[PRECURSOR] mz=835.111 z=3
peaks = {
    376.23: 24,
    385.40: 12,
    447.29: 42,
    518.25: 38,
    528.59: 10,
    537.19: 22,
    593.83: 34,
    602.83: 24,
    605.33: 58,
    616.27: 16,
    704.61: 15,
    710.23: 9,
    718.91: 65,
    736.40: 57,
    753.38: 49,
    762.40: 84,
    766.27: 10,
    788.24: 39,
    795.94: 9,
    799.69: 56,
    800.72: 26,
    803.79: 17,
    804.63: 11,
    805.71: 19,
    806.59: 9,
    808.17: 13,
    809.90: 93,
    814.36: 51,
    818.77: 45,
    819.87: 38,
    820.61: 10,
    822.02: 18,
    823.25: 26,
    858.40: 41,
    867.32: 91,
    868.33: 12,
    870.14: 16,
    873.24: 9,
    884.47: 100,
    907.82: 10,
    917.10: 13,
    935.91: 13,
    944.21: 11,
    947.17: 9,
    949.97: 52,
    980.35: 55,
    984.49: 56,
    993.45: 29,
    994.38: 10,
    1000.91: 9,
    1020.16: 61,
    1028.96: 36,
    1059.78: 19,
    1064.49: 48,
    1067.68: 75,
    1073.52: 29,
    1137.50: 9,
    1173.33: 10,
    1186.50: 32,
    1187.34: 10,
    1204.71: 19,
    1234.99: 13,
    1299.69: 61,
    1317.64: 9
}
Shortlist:
1. [TMT6plex]-SWIGDGNNILHSIMMSAAK[TMT6plex], probability 0.99
Formula: C104[13C]8H181N27[15N]2O31S2
Theoretical neutral mass: 2502.3129 Da
Cleavages seen: 14 of 18
Organism: Mus musculus
Observed mass: 2502.311 Da
Cleavage: one end was not made by the enzyme
Order not fixed by the main ion series: S1-W2, G4-D5, G6-N8
Explained peaks:
376.23  y1
447.29  y2
518.25  y3
605.33  y4
736.40  y5
867.32  y6
980.35  y7
1067.68  y8
1204.71  y9
602.83  y9^2
1317.64  y10
858.40  y14^2
1000.91  y17^2
616.27  b3
788.24  b5
1073.52  b8
1186.50  b9
593.83  b9^2
1299.69  b10
718.91  b11^2
762.40  b12^2
818.77  b13^2
884.47  b14^2
949.97  b15^2
993.45  b16^2
1028.96  b17^2
1064.49  b18^2
868.33  y6 isotope
1187.34  b9 isotope

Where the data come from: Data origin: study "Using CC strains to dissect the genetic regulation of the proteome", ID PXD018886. Sample from Mus musculus. Recorded for this sample: material: liver; strain: Collaborative Cross inbred strains (mixed); mixed: 10 Collaborative Cross mice of both sexes plus pooled reference channel. The peptides result from digestion with trypsin. Run on Orbitrap Fusion Lumos, fragmented with CID. MS2 resolution: low (0.5 m/z tolerance).